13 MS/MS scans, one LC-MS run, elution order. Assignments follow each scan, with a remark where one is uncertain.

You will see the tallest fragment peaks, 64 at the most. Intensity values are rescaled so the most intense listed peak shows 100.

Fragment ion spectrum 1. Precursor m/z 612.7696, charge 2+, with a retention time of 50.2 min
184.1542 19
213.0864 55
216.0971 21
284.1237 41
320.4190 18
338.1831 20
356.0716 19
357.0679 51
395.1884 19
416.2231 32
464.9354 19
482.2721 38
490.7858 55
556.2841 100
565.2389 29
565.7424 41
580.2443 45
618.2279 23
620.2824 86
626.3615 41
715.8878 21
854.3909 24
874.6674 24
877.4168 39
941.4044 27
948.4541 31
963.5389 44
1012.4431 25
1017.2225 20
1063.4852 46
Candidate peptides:
  PDASSFPSGGM(+15.99)R, probability 75%
Measured neutral mass: 1223.525 Da
Annotated peaks: 213.0864 = b2, 284.1237 = b3, 556.2841 = y6-CH4SO, 620.2824 = y6, 854.3909 = y8, 877.4168 = y9-CH4SO, 941.4044 = y9, 948.4541 = y10-CH4SO, 1012.4431 = y10, 1063.4852 = y11-CH4SO

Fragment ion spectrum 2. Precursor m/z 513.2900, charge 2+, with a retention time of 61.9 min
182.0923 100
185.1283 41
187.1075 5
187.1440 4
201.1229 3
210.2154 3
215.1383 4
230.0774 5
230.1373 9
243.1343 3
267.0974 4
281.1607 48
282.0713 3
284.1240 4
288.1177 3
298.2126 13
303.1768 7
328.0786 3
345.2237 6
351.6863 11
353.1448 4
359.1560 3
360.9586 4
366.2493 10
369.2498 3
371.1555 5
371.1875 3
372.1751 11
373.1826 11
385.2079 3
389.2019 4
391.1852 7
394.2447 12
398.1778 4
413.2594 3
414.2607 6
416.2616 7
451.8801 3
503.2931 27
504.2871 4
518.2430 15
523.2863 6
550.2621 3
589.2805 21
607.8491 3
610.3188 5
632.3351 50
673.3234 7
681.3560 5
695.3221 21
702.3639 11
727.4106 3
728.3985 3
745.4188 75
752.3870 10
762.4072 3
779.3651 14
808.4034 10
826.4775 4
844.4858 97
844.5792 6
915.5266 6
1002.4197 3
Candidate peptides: unknown
Measured neutral mass: 1024.565 Da

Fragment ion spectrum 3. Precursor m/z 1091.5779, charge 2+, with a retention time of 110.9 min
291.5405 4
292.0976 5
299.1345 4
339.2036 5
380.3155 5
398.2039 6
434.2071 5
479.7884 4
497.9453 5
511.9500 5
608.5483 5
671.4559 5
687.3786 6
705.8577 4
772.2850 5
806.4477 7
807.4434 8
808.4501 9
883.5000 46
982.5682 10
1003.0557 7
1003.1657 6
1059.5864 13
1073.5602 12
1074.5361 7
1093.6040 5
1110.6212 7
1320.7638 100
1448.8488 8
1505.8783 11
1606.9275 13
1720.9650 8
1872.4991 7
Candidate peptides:
  GM(+15.99)SAVNTGKPIQVPVGGEVLGR, probability 90%
Theoretical neutral mass: 2181.1576 Da
Explained intensity: 69%
Measured neutral mass: 2181.141 Da
Annotated peaks: 292.0976 = b3, 299.1345 = b4-CH4SO, 339.2036 = PIQ internal, 398.2039 = b5-CH4SO, 687.3786 = y7, 883.5000 = y9, 982.5682 = y10, 1059.5864 = p-CH4SO(2+), 1093.6040 = y11-NH3, 1110.6212 = y11, 1320.7638 = y13, 1448.8488 = y14, 1505.8783 = y15, 1606.9275 = y16, 1720.9650 = y17

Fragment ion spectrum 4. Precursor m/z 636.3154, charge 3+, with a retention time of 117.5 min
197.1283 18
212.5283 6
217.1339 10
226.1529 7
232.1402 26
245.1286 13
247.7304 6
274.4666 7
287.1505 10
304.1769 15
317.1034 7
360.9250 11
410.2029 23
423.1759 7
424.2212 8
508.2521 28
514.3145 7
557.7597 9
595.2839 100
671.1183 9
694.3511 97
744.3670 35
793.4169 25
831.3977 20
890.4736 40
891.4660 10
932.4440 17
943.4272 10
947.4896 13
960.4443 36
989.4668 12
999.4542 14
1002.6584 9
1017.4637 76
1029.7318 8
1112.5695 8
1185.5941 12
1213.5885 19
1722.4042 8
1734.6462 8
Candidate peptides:
  FRPIDDSEGPVVSFEGR, probability 99%
Theoretical neutral mass: 1905.9221 Da
Explained intensity: 78%
Measured neutral mass: 1905.924 Da
Annotated peaks: 197.1283 = PV internal, 232.1402 = y2, 287.1505 = b2-NH3, 304.1769 = b2, 508.2521 = y4, 514.3145 = b4, 557.7597 = b10(2+), 595.2839 = y5, 694.3511 = y6, 744.3670 = b6, 793.4169 = y7, 831.3977 = b7, 890.4736 = y8, 932.4440 = a8, 947.4896 = y9, 960.4443 = b8, 989.4668 = a9, 999.4542 = b9-H2O, 1017.4637 = b9, 1185.5941 = a11, 1213.5885 = b11

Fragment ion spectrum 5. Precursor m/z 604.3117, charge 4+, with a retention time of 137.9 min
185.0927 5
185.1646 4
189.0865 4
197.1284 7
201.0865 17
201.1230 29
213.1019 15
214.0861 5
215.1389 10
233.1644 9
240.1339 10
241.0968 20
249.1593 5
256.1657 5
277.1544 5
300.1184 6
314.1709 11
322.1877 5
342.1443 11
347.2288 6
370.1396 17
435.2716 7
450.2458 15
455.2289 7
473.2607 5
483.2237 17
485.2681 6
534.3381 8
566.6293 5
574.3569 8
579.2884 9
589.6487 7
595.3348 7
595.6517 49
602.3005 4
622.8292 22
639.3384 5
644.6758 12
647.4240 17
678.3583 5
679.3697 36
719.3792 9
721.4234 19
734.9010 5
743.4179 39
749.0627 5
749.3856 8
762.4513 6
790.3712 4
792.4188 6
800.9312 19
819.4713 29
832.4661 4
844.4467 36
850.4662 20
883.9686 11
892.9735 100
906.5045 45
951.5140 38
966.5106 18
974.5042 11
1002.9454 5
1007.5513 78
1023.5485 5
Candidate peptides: unassigned
Measured neutral mass: 2413.218 Da

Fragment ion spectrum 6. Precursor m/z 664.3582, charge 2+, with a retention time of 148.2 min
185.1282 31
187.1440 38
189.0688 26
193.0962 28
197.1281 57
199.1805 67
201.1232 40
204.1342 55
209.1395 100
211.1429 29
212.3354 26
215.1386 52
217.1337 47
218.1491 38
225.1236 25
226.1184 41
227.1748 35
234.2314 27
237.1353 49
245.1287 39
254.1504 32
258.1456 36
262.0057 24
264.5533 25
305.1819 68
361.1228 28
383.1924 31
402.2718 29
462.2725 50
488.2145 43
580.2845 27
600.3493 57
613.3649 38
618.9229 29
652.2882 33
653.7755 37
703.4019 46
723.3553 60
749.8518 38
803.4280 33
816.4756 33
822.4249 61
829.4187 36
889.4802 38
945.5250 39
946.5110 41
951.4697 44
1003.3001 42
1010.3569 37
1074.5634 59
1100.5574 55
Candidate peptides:
  PGVEEIVAEVTGK, probability 99%
Theoretical neutral mass: 1326.7031 Da
Explained intensity: 17%
Measured neutral mass: 1326.702 Da
Annotated peaks: 204.1342 = y2, 254.1504 = b3, 305.1819 = y3, 383.1924 = b4, 703.4019 = y7, 816.4756 = y8, 945.5250 = y9, 1074.5634 = y10

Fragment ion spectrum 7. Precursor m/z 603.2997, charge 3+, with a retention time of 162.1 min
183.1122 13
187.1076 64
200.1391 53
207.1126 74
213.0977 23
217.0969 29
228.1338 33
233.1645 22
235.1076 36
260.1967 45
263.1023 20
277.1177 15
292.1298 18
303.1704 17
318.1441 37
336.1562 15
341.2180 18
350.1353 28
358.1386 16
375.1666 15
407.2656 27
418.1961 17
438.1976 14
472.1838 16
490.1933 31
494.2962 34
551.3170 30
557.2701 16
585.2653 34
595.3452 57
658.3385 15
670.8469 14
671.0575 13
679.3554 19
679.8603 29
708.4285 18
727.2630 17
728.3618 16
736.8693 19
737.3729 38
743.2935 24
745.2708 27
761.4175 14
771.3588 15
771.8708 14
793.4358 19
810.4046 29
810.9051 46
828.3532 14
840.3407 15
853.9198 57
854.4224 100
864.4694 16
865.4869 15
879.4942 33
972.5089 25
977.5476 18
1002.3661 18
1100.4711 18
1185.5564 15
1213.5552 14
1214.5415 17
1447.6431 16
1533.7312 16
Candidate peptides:
  VSFDSANLAGNITSFIK with an aluminium ion in place of three protons (+23.958 Da) (unlocalised), probability 90%
Measured neutral mass: 1806.877 Da
Annotated peaks: 187.1076 = b2, 260.1967 = y2, 318.1441 = TSF-H2O internal, 336.1562 = TSF internal, 407.2656 = y3, 494.2962 = y4, 595.3452 = y5, 708.4285 = y6, 727.2630 = b7-H2O, 745.2708 = b7, 840.3407 = b8-H2O, 879.4942 = y8

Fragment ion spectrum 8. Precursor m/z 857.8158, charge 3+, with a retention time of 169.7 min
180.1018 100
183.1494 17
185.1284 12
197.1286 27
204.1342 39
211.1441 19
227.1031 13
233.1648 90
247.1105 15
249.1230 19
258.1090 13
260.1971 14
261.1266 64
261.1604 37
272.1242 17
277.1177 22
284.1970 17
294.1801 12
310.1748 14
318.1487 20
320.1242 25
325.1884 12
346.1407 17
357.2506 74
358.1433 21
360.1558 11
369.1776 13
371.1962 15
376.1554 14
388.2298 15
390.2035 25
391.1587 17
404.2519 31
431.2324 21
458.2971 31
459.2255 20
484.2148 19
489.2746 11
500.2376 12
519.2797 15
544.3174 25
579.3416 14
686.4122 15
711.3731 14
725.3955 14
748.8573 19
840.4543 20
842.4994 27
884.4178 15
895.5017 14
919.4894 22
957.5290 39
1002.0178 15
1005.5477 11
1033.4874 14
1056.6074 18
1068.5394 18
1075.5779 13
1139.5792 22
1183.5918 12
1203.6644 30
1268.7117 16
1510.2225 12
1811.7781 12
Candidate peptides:
  LM(+15.99)LGLIKPNSGQVFVDGVDITPLK via the M+1 peak, probability 99%
Theoretical neutral mass: 2569.4189 Da
Explained intensity: 35%
Measured neutral mass: 2570.426 Da (M+1 peak)
Annotated peaks: 197.1286 = b2-CH4SO, 260.1971 = y2, 261.1266 = b2, 272.1242 = VDG internal, 284.1970 = LGL internal, 318.1487 = M(+15.99)LG internal, 357.2506 = y3, 371.1962 = VDGV internal, 431.2324 = b4, 458.2971 = y4, 484.2148 = PNSGQ internal, 544.3174 = b5, 686.4122 = y6, 842.4994 = y8, 957.5290 = y9, 1005.5477 = y19-NH3(2+), 1056.6074 = y10, 1203.6644 = y11, 1268.7117 = b12

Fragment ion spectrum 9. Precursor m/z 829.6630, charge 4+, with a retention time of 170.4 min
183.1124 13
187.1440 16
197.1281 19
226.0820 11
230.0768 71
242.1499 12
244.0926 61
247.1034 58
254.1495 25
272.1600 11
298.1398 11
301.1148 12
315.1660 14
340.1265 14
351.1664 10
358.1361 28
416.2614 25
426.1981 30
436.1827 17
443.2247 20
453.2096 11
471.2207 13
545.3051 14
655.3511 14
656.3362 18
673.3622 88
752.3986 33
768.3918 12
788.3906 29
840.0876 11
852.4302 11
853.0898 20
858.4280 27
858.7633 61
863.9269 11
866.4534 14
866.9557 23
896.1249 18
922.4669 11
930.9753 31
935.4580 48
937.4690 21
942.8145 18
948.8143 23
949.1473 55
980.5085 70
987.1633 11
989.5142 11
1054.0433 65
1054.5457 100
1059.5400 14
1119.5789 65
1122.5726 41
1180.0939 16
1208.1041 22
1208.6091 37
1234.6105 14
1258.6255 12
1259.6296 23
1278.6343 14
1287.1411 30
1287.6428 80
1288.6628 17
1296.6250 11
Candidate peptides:
  GGDQLGTLGTGNHFVEIDRIDAIFDQEAAVR via the M+1 peak, probability 65%
  GGDQLGTLGTGN(+0.98)HFVEIDRIDAIFDQEAAVR, probability 15%
Either deamidation, or the instrument picked a heavier isotope.
Measured neutral mass: 3314.623 Da (M+1 peak)
Annotated peaks, assuming the first: 230.0768 = b3, 242.1499 = QL internal, 244.0926 = DQ internal, 254.1495 = LGT-H2O internal, 272.1600 = LGT internal, 301.1148 = GDQ internal, 340.1265 = b4-H2O, 358.1361 = b4, 416.2614 = y4, 443.2247 = a5, 453.2096 = b5-H2O, 471.2207 = b5, 545.3051 = y5, 655.3511 = y6-H2O, 656.3362 = y6-NH3, 673.3622 = y6, 752.3986 = y13(2+), 788.3906 = y7, 858.4280 = y23(3+), 858.7633 = y23(3+) 13C, 866.4534 = y15(2+), 866.9557 = y15(2+) 13C, 896.1249 = y24(3+), 922.4669 = y16-NH3(2+), 930.9753 = y16(2+), 935.4580 = y8, 948.8143 = y26(3+), 949.1473 = y26(3+) 13C, 980.5085 = y17(2+), 1054.0433 = y18(2+), 1054.5457 = y18(2+) 13C, 1119.5789 = y10, 1122.5726 = y19(2+), 1208.1041 = y21(2+), 1208.6091 = y21(2+) 13C, 1234.6105 = y11, 1258.6255 = y22(2+), 1278.6343 = y23-NH3(2+), 1287.1411 = y23(2+), 1287.6428 = y23(2+) 13C

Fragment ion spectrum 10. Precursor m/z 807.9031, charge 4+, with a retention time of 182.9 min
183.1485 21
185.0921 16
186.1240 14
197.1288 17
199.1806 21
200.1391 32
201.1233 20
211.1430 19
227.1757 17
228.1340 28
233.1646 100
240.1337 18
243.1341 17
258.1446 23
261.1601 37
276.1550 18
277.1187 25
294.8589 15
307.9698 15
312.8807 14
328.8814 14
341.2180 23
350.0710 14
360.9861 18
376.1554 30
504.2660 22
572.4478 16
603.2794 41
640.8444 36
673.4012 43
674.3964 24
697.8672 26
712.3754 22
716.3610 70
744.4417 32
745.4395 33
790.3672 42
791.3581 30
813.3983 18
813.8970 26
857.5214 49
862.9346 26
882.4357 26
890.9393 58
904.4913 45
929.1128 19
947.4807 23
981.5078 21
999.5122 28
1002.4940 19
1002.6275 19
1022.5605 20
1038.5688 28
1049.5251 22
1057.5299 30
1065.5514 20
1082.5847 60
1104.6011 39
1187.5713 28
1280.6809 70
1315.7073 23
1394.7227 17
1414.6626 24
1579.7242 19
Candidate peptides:
  NLIM(+15.99)DIPSVMGFLGVDDNPTPLRPDEVEK via the M+1 peak, probability 99%
Theoretical neutral mass: 3226.5890 Da
Explained intensity: 40%
Measured neutral mass: 3227.583 Da (M+1 peak)
Annotated peaks: 200.1391 = a2, 228.1340 = b2, 258.1446 = y2-H2O, 276.1550 = y2, 341.2180 = b3, 376.1554 = IM(+15.99)D internal, 504.2660 = y4, 603.2794 = b5, 640.8444 = y11(2+), 697.8672 = y12(2+), 716.3610 = b6, 882.4357 = b8-H2O, 890.9393 = y16(2+), 947.4807 = y17(2+), 981.5078 = b9-H2O, 999.5122 = b9, 1049.5251 = y19(2+), 1065.5514 = y9-NH3, 1082.5847 = y9, 1187.5713 = b11, 1280.6809 = y11, 1394.7227 = y12

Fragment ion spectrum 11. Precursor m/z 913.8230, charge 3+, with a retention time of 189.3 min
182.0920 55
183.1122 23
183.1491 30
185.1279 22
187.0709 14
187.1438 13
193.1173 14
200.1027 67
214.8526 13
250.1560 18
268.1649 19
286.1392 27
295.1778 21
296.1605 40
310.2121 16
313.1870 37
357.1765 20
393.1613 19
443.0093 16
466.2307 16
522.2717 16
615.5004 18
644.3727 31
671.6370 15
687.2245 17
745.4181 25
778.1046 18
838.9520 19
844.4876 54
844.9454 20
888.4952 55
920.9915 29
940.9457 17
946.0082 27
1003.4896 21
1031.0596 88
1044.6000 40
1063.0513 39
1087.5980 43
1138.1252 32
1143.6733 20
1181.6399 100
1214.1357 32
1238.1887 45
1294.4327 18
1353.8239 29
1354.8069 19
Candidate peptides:
  QAISTLGLDAILYLM(+15.99)GFRDRDALAV via the M+1 peak, probability 60%
Measured neutral mass: 2738.447 Da (M+1 peak)
Annotated peaks: 182.0920 = b2-H2O, 200.1027 = b2, 286.1392 = GLD internal, 295.1778 = b3-H2O, 296.1605 = b3-NH3, 313.1870 = b3, 357.1765 = GLDA internal, 644.3727 = y6, 1031.0596 = y19-CH4SO(2+), 1063.0513 = y19(2+)

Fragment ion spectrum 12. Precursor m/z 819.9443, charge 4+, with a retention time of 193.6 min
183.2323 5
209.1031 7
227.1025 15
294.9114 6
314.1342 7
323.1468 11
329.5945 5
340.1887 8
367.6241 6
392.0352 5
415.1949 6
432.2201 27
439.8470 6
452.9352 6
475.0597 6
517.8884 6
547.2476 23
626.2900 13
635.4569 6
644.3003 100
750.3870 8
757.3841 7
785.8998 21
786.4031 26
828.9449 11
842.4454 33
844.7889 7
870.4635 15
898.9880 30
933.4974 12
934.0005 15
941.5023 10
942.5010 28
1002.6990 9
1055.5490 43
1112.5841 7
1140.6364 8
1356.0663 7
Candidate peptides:
  AHNVLQSADVVLHDALISPEILALLPN(+0.98)GAER, probability 90%
Theoretical neutral mass: 3275.7514 Da
Explained intensity: 81%
Measured neutral mass: 3275.748 Da
Annotated peaks: 209.1031 = b2, 227.1025 = PE internal, 314.1342 = SPE internal, 323.1468 = b3, 340.1887 = PEI internal, 415.1949 = y4-NH3, 432.2201 = y4, 547.2476 = y5, 626.2900 = y6-H2O, 644.3003 = y6, 750.3870 = b7, 757.3841 = y7, 785.8998 = b15(2+), 786.4031 = b15(2+) 13C, 842.4454 = b16(2+), 870.4635 = y8, 898.9880 = b17(2+), 933.4974 = b18-H2O(2+), 934.0005 = b18-H2O(2+) 13C, 941.5023 = y9, 942.5010 = b18(2+), 1055.5490 = b20(2+)

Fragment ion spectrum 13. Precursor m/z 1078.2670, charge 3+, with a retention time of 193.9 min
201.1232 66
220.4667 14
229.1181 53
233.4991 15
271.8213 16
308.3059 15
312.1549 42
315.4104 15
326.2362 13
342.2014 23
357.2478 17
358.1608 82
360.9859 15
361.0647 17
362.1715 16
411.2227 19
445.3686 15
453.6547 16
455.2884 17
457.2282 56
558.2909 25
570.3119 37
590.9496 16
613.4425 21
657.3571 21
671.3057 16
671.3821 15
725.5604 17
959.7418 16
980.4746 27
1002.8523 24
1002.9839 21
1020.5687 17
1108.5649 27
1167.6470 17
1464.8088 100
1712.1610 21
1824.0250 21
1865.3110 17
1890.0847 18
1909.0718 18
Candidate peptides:
  DIEVLLLSDPVDVFVIPSIFEYDKKPLK via the M+1 peak, probability 90%
Theoretical neutral mass: 3230.7730 Da
Explained intensity: 62%
Measured neutral mass: 3231.779 Da (M+1 peak)
Annotated peaks: 201.1232 = a2, 229.1181 = b2, 312.1549 = DPV internal, 342.2014 = IEV internal, 357.2478 = y3, 358.1608 = b3, 362.1715 = DVF internal, 411.2227 = PVDV internal, 455.2884 = IEVL internal, 457.2282 = b4, 558.2909 = PVDVF internal, 570.3119 = b5, 613.4425 = y5, 657.3571 = PVDVFV internal, 1020.5687 = y8, 1167.6470 = y9, 1464.8088 = y12, 1824.0250 = y15

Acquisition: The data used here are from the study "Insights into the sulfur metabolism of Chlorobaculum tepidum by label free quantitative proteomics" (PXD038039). The biological material was derived from Chlorobaculum tepidum TLS. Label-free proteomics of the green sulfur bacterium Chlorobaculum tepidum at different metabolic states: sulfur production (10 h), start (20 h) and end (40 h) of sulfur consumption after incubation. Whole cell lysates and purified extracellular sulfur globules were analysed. Sample conditions: material: whole cell lysate; time: 40 hours post incubation. The sample was digested using trypsin. MS2 fragmentation method: HCD.